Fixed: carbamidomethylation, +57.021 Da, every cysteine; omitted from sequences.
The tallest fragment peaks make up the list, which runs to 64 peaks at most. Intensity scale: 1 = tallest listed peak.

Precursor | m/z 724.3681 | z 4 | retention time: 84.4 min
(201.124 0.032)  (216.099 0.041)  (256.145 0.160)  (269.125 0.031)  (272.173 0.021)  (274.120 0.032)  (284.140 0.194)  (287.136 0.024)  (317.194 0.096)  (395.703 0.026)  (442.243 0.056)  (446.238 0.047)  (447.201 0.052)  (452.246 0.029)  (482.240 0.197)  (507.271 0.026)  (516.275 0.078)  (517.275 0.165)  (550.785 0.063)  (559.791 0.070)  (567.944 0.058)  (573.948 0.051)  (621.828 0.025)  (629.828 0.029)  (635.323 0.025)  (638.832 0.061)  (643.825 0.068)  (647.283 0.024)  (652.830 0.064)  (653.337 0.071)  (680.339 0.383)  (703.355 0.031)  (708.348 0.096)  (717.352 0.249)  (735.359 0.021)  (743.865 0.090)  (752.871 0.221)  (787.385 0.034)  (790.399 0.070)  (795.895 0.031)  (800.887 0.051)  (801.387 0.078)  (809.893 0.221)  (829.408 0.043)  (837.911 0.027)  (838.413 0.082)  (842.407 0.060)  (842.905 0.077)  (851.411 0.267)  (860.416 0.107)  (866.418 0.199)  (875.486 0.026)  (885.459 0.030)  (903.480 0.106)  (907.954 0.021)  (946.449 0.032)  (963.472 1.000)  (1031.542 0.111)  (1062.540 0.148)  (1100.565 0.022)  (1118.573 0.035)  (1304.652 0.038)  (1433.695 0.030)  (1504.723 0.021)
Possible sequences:
1. EVGRPNHLQSWEANTIVPWYAEAAR (prob. 70%)
2. EVGRPNHIQSWEANTIVPWYAEAAR (prob. 30%)
Precursor neutral mass: 2893.443 Da
Assignments, assuming the first: 201.124 [a2], 216.099 [int QS], 256.145 [int PW-CO], 269.125 [int ANT-H2O], 274.120 [int SW], 284.140 [int PW], 287.136 [int ANT], 317.194 [y3], 395.703 [b7^2], 442.243 [b4], 446.238 [y4], 447.201 [int PWY], 452.246 [b8^2], 482.240 [y8^2], 507.271 [b9-H2O^2], 516.275 [b9^2], 517.275 [y5], 550.785 [b10-H2O^2], 559.791 [b10^2], 573.948 [b15^3], 635.323 [b6-H2O], 643.825 [b11-H2O^2], 647.283 [int PWYAE], 652.830 [b11^2], 653.337 [b6], 680.339 [y6], 708.348 [b12-H2O^2], 717.352 [b12^2], 743.865 [b13-H2O^2], 752.871 [b13^2], 787.385 [y14-NH3^2], 790.399 [b7], 795.895 [y14^2], 800.887 [b14-H2O^2], 801.387 [b14-NH3^2], 809.893 [b14^2], 851.411 [b15-H2O^2], 860.416 [b15^2], 866.418 [y7], 875.486 [a8], 903.480 [b8], 907.954 [b16-H2O^2], 946.449 [y8-NH3], 963.472 [y8], 1031.542 [b9], 1062.540 [y9], 1100.565 [b10-H2O], 1118.573 [b10], 1304.652 [b11], 1433.695 [b12], 1504.723 [b13]

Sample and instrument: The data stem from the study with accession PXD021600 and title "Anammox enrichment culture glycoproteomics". Species listed for the study: Candidatus Kuenenia stuttgartensis and Candidatus Brocadia sapporoensis. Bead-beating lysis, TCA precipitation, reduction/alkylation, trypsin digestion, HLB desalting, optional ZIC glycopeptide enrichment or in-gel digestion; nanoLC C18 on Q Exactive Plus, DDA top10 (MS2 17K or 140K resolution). Conditions of this sample: material: enrichment culture biomass. Digestion of the proteins employed trypsin. Fragmentation was done with HCD.